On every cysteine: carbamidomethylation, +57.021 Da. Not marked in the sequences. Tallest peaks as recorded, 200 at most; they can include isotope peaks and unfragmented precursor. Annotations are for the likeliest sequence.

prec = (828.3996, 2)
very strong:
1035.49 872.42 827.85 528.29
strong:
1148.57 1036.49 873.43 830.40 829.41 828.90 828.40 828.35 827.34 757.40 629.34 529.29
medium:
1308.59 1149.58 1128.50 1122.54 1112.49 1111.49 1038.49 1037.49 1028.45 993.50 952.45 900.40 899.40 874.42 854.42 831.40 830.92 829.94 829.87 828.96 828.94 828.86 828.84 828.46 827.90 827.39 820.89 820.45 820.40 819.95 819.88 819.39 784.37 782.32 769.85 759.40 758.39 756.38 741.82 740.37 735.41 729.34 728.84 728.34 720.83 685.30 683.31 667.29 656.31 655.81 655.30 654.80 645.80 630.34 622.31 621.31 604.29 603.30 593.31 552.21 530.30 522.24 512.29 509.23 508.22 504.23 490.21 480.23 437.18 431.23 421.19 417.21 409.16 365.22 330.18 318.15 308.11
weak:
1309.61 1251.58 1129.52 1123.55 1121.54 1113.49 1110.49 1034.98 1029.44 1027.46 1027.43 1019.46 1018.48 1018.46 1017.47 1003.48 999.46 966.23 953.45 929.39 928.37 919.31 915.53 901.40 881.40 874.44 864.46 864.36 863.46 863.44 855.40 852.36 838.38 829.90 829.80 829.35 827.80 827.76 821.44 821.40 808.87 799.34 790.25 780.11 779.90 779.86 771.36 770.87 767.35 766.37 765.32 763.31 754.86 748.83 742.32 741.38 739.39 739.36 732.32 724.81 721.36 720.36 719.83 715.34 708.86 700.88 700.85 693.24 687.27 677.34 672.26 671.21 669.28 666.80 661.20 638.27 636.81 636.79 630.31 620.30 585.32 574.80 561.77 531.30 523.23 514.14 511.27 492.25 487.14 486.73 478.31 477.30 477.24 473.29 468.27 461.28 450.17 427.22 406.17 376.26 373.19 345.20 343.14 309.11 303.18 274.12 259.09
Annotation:
* 303.18 = y2
* 528.29 = y4
* 629.34 = y5
* 757.40 = y6
* 872.42 = y7
* 1035.49 = y8
* 1148.57 = y9
* 574.80 = y9++
* 1308.59 = y10
* 654.80 = y10++
* 728.34 = y11++
* 508.22 = b4
* 621.31 = b5
* 784.37 = b6
* 899.40 = b7
* 1027.46 = b8
* 1128.50 = b9
* 739.39 = y6-H2O
* 740.37 = y6-NH3
* 854.42 = y7-H2O
* 855.40 = y7-NH3
* 1017.47 = y8-H2O
* 1018.46 = y8-NH3
* 645.80 = y10-H2O++
* 719.83 = y11-NH3++
* 769.85 = y12-H2O++
* 330.18 = b3-H2O
* 490.21 = b4-H2O
* 603.30 = b5-H2O
* 766.37 = b6-H2O
* 1110.49 = b9-H2O
* 480.23 = a4
* 593.31 = a5
* 756.38 = a6
* 999.46 = a8
* 819.39 = p-H2O++
* 819.88 = p-NH3++
* 274.12 = internal-CL
* 308.11 = internal-FC
* 409.16 = internal-TFC
* 421.19 = internal-FCL
* 522.24 = internal-TFCL
* 552.21 = internal-CLYD
* 309.11 = internal-FC 13C
* 509.23 = b4 13C
* 523.23 = internal-TFCL 13C
* 529.29 = y4 13C
* 530.30 = y4 13C2
* 531.30 = y4 13C3
* 622.31 = b5 13C
* 630.34 = y5 13C
* 655.30 = y10++ 13C
* 728.84 = y11++ 13C
* 729.34 = y11++ 13C2
* 758.39 = y6 13C
* 759.40 = y6 13C2
* 873.43 = y7 13C
* 874.42 = y7 13C2
* 900.40 = b7 13C
* 901.40 = b7 13C2
* 1036.49 = y8 13C
* 1037.49 = y8 13C2
* 1038.49 = y8 13C3
* 1149.58 = y9 13C
* 1309.61 = y10 13C
Proposed peptide: VTFCLYDQTPQQR, confident, 99%
Elemental formula: C72H110N20O23S
Calculated mass: 1654.7773 Da
Cleavages seen: 9 of 12
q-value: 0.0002
Order taken from the database: V1-T2, P10-Q11, Q12-R13

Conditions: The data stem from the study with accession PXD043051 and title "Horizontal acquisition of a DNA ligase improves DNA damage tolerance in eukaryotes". Sample: Adineta vaga. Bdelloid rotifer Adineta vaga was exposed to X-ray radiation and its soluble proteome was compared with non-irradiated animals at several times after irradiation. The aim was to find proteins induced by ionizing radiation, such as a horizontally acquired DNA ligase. Conditions of this sample: material: whole animal soluble protein extract. The digesting enzyme was trypsin. Source instrument: timsTOF Pro.